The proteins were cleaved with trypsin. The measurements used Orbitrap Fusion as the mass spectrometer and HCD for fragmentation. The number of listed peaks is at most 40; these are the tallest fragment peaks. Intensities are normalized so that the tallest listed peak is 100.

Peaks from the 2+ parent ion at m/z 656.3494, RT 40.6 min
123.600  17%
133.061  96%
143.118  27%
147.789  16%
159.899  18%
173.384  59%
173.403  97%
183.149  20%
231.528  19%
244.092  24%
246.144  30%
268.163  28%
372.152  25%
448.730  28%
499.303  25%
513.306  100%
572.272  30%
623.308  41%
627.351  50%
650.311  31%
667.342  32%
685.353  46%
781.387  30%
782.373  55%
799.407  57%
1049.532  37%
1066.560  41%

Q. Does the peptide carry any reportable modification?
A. No, nothing to report.

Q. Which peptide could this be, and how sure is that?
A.
#1 NEQSLLNPIGIN [0.99]

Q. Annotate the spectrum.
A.
133.061: y1
244.092: b2
246.144: y2
372.152: b3
513.306: y5
572.272: b5
627.351: y6
667.342: b6-H2O
685.353: b6
781.387: b7-H2O
782.373: b7-NH3
799.407: b7
1049.532: b10-NH3
1066.560: b10

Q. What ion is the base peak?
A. Peak at m/z 513.306, assigned y5: the last 5 residues (PIGIN), charge 1+.

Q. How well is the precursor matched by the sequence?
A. The calculated value is m/z 656.3488, and the resulting error is +0.9 ppm.